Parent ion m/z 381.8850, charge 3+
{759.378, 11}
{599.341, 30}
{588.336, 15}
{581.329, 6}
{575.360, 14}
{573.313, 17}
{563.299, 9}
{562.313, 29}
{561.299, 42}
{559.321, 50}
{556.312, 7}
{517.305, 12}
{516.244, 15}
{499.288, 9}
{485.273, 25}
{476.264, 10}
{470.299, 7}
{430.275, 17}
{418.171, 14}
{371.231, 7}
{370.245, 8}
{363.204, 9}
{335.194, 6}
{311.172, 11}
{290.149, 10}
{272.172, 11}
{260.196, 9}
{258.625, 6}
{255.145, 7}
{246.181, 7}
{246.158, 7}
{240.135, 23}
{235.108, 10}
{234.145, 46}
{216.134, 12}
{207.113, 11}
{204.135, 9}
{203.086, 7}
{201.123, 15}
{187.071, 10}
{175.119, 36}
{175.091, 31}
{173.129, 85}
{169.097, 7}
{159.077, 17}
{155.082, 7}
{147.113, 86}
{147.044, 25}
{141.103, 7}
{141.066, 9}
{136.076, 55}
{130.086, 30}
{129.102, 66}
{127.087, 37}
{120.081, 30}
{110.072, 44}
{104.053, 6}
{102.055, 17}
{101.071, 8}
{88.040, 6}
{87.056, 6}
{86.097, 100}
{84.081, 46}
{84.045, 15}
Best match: KLQDAAEQLK
Confidence in the match: 0.99
Competing matches: none close
Backbone bonds with an ion: 6 of 9
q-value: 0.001
Neutral mass: 1142.633 Da
Assignments:
86.097,imm L/I
147.113,y1
129.102,y1-H2O
84.081,imm K-NH3
130.086,y1-NH3
485.273,b4
102.055,imm E
588.336,y5
84.045,imm E-H2O
517.305,y4
260.196,y2
499.288,y4-H2O
101.071,imm Q
370.245,b3
556.312,b5
371.231,y3-NH3
88.040,imm D

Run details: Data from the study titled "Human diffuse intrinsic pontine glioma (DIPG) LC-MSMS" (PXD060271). The biological source of the sample is Homo sapiens. Enzyme used for proteolysis: trypsin. Data were collected with HCD fragmentation on Q Exactive HF.